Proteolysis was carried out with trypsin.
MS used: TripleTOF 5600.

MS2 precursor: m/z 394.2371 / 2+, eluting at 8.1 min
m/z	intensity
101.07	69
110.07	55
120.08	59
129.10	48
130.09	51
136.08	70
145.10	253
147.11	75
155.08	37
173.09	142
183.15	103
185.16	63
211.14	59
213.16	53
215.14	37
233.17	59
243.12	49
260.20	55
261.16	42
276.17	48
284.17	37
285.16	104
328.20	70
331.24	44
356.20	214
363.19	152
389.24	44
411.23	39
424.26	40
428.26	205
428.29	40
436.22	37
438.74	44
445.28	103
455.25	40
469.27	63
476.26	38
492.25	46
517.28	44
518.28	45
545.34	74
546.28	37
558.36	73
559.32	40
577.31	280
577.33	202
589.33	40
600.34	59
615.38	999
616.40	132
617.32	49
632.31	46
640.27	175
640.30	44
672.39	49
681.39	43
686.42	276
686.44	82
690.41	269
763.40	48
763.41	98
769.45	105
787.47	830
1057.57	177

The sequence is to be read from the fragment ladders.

Charge 2+ and m/z 394.2371 put the neutral mass of the precursor at 786.460 Da.

With water plus a proton (19.018) as the starting point, the y ladder from the C-terminus reads:
y1 147.11: +128.09 = K
y2 260.20: +113.09 = L/I
y3 331.24: +71.04 = A
y4 445.28: +114.04 = N
y5 558.36: +113.08 = L/I
y6 615.38: +57.02 = G
y7 686.42: +71.04 = A
Between the last y ion and the whole peptide (MH+): 101.05 = T

The peptide assignment is TAGLNAIK, for which the calculated mass is 786.460 Da. Note that the steps do not separate L from I.

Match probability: 99%
Fragment annotation:
- 145.10: a2
- 147.11: y1
- 155.08: b2-H2O
- 173.09: b2
- 260.20: y2
- 285.16: GLN internal
- 331.24: y3
- 356.20: AGLN internal
- 445.28: y4
- 558.36: y5
- 615.38: y6
- 686.42: y7